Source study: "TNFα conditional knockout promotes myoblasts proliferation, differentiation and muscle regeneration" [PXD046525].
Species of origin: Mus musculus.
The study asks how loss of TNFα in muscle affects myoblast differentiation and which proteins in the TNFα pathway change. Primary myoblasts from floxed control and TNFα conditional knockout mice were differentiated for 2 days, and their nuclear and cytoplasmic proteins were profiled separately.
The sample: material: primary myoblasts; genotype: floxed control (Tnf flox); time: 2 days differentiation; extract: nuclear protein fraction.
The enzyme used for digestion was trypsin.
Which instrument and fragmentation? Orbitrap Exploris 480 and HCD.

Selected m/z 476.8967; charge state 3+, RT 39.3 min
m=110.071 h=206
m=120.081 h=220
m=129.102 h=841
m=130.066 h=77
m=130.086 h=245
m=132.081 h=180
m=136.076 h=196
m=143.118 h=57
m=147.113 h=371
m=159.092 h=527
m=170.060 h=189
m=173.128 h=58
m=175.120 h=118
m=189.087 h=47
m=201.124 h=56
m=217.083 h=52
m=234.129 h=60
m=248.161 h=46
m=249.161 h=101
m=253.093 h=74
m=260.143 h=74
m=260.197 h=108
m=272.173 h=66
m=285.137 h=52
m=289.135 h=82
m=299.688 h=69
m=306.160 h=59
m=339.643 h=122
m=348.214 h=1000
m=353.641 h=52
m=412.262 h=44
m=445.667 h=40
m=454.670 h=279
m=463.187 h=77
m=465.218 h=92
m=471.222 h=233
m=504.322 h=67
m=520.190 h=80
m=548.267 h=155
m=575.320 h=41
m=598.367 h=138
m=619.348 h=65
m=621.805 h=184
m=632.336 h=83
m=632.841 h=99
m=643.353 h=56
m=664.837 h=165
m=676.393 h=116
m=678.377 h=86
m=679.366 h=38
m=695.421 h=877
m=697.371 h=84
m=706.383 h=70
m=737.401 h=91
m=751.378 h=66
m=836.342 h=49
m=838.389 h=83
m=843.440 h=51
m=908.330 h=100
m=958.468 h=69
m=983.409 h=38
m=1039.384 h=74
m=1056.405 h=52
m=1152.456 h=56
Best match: WFHDHSDMLLK (99%)
Cleavages seen: 10 of 10 | Order not fixed by the main ion series: none
Fragment ions: Imm-H (110.071); Imm-F (120.081); y1-H2O (129.102); y1-NH3 (130.086); y1 (147.113); Imm-W (159.092); y2 (260.197); a2 (306.160); b7 2+ (463.187); y4 (504.322); y9 2+ (548.267); y5 (619.348); y10 2+ (621.805); y6 (706.383); y7 (843.440); y8 (958.468); b8 (1056.405)